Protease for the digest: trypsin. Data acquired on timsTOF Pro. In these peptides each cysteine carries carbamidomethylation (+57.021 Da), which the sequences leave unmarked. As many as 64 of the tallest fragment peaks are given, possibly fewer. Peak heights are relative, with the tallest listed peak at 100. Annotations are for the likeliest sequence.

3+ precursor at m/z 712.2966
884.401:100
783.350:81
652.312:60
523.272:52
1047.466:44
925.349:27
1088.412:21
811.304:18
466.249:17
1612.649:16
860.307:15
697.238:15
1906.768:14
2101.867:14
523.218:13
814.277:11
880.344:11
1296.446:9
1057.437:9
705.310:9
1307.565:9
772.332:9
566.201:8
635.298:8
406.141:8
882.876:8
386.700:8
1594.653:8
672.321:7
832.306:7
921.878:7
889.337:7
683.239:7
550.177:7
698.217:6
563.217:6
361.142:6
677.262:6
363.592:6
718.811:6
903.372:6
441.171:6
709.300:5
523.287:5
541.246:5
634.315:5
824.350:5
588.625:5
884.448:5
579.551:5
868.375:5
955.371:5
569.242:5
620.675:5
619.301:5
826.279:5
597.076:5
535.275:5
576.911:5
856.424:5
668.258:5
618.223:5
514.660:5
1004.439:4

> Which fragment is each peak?
* 884.401 = y8
* 783.350 = y7
* 652.312 = y6
* 523.272 = y5
* 1047.466 = y9
* 925.349 = b7
* 1088.412 = b8
* 811.304 = b6
* 466.249 = y4
* 1612.649 = y13
* 1906.768 = y15
* 523.218 = b4
* 880.344 = y14²⁺
* 566.201 = int CQNY
* 1594.653 = y13-H2O
* 683.239 = b5
* 441.171 = int NYY

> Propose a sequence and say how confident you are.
{"VEFM[Oxidation]CQNYYTMEGGPHR": "firm, 99%"}

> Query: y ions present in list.
y4, y5, y6, y7, y8, y9, y13, y14 and y15.

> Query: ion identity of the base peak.
m/z 884.401 is assigned as y8, that is, the last 8 residues (TMEGGPHR), charge 1+.